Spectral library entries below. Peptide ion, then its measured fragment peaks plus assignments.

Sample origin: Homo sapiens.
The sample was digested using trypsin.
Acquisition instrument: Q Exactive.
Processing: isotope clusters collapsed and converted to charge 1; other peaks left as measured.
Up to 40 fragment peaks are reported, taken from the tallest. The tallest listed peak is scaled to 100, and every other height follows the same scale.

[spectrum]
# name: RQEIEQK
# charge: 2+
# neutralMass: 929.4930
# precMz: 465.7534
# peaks
> 147.113 5.7% y1
> 240.133 3.4%
> 257.161 4.6% y2-18
> 258.144 9.5% y2-17
> 275.171 4.5% y2
> 285.166 1.6% b2
> 369.178 1.8%
> 372.826 2.2%
> 386.212 3.0% a3
> 414.209 11.2% b3
> 441.220 2.1%
> 451.787 1.7%
> 457.241 7.2% precursor-17^2
> 468.863 1.5%
> 499.300 2.0% a4
> 527.293 11.3% b4
> 578.280 4.5%
> 628.338 7.7% a5
> 656.335 36.7% b5
> 673.357 2.8%
> 675.332 3.0%
> 756.401 2.7% a6
> 757.388 3.4%
> 767.369 1.4% b6-17
> 784.391 17.0% b6
> 802.406 3.0%
> 803.420 3.7%
> 914.478 9.3%
> 930.501 100.0% precursor
Reliability: near certain, 99%

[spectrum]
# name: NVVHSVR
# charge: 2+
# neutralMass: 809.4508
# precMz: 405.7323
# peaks
> 141.065 8.0%
> 141.101 7.2%
> 147.112 8.0%
> 159.076 17.2%
> 169.096 9.3%
> 175.118 10.5% y1
> 180.075 2.9%
> 186.107 2.0%
> 186.123 44.7% a2
> 198.086 10.3%
> 214.118 19.9% b2
> 225.098 7.3% int HS
> 237.134 6.3% int VH
> 244.165 5.8%
> 249.642 14.7% y4^2
> 274.187 2.0% y2
> 281.658 1.9%
> 294.180 9.0%
> 348.709 2.6% y6^2
> 357.663 2.7%
> 361.218 19.8% y3
> 381.212 5.6%
> 385.727 1.8%
> 388.190 2.0%
> 420.228 2.2%
> 438.235 20.7%
> 443.905 2.3%
> 481.253 2.0% y4-17
> 498.276 52.6% y4
> 525.264 32.8%
> 548.293 2.0%
> 580.316 2.0% y5-17
> 596.304 13.8%
> 597.346 87.1% y5
> 607.331 19.6%
> 635.312 3.2%
> 653.323 100.0%
> 706.399 21.3%
> 793.377 18.7%
> 810.457 7.7% precursor
Reliability: near certain, 99%

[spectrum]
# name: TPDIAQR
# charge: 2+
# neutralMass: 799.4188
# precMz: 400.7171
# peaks
> 143.081 3.3%
> 145.096 2.5%
> 147.113 8.5%
> 155.081 2.9%
> 156.076 4.0%
> 158.092 4.2% y1-17
> 159.076 2.9%
> 171.113 14.4% a2
> 173.128 4.7%
> 175.119 22.7% y1
> 182.081 2.6%
> 185.091 6.6% int PD-28
> 185.164 2.5%
> 189.086 2.9%
> 199.107 7.3% b2
> 201.123 7.7%
> 213.087 18.4% int PD
> 215.102 2.9%
> 253.165 3.8%
> 272.170 2.7%
> 286.150 3.4% y2-17
> 288.203 2.5%
> 296.121 3.9% b3-18
> 303.176 5.1% y2
> 314.134 7.9% b3
> 326.171 3.3% int PDI
> 357.249 6.9%
> 360.757 5.2%
> 369.222 4.3%
> 374.214 34.8% y3
> 386.155 4.1%
> 391.712 3.6% precursor-18^2
> 392.219 3.4%
> 487.298 48.5% y4
> 570.331 3.0%
> 590.317 2.8%
> 602.325 89.1% y5
> 627.354 10.4%
> 681.363 2.8% y6-18
> 699.377 100.0% y6
Reliability: near certain, 99%

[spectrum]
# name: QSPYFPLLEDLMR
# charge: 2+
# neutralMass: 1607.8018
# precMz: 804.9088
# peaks
> 170.090 6.2%
> 171.075 2.2%
> 175.117 4.5% y1
> 183.147 1.8% int PL-28
> 188.101 2.2% a2
> 198.086 8.6% b2-18
> 201.122 1.7%
> 211.143 1.8% int PL
> 216.096 6.1% b2
> 230.111 2.3%
> 233.127 13.5% int PY-28
> 233.146 1.5%
> 242.147 1.5%
> 261.121 13.2% int PY
> 278.111 1.7%
> 296.121 6.4% b3-17
> 380.193 1.5% y6-17^2
> 408.189 9.2% int PYF
> 419.241 6.2% y3
> 431.190 6.3%
> 459.188 6.2% b4-17
> 493.768 5.3% y8^2
> 534.270 2.0% y4
> 577.272 1.5%
> 642.336 1.5%
> 663.310 2.3% y5
> 697.859 2.5%
> 741.394 1.5%
> 764.470 1.4%
> 766.645 1.4%
> 776.392 3.6% y6
> 836.778 1.6%
> 889.478 4.6% y7
> 986.524 100.0% y8
> 1079.524 1.4%
> 1133.604 15.4% y9
> 1134.592 9.1%
> 1296.631 1.8%
> 1393.707 40.4% y11
> 1590.786 16.7%
Reliability: near certain, 99%